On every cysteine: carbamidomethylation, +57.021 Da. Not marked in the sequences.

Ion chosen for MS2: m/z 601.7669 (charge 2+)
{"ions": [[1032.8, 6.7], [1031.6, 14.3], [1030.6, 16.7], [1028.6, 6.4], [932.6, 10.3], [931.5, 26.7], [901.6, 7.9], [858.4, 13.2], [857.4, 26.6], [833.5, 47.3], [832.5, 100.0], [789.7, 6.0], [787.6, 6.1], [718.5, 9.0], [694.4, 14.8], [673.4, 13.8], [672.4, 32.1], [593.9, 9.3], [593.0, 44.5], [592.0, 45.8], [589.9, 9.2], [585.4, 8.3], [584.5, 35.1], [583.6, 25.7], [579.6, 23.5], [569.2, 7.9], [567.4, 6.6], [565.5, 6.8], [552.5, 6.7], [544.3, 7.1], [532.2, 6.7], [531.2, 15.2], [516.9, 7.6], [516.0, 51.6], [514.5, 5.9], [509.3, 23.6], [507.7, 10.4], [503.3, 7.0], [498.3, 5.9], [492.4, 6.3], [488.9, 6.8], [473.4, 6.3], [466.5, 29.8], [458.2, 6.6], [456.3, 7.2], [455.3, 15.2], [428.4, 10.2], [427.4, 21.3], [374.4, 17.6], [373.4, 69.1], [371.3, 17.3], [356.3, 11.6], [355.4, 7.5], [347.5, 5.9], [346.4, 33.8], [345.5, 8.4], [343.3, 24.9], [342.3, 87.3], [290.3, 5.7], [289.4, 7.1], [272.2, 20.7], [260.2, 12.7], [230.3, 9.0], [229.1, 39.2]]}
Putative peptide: GDVVCYYGNR
ID confidence: firm, 99%
Not ruled out: n/a
Calculated mass: 1201.5186 Da | Share of listed intensity explained: 43% | Protein match: Transport and Golgi organization 2 homolog (Tango2, P54797) | Position in protein: 131-140 | Precursor neutral mass: 1201.519 Da
Fragment ions:
- b3, 272.2
- y2, 289.4
- y3, 346.4
- b4, 371.3
- y7^2, 466.5
- y4-17, 492.4
- a5, 503.3
- y4, 509.3
- y8^2, 516.0
- b5, 531.2
- b5+i, 532.2
- y5, 672.4
- y5+i, 673.4
- b6, 694.4
- y6, 832.5
- y6+i, 833.5
- b7, 857.4
- b7+i, 858.4
- y7, 931.5
- y7+i, 932.6
- b9, 1028.6
- y8, 1030.6

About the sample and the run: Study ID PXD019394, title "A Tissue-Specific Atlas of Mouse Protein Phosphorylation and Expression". In terms of species, the sample is from Mus musculus. The sample: run type: fraction series; material: brain; extract: whole proteome, in-gel tryptic digest; fraction: 10. The proteins were cleaved with trypsin. MS/MS on LTQ Orbitrap, fragmentation by CID. Low-resolution MS/MS; allow 0.5 m/z on fragment masses.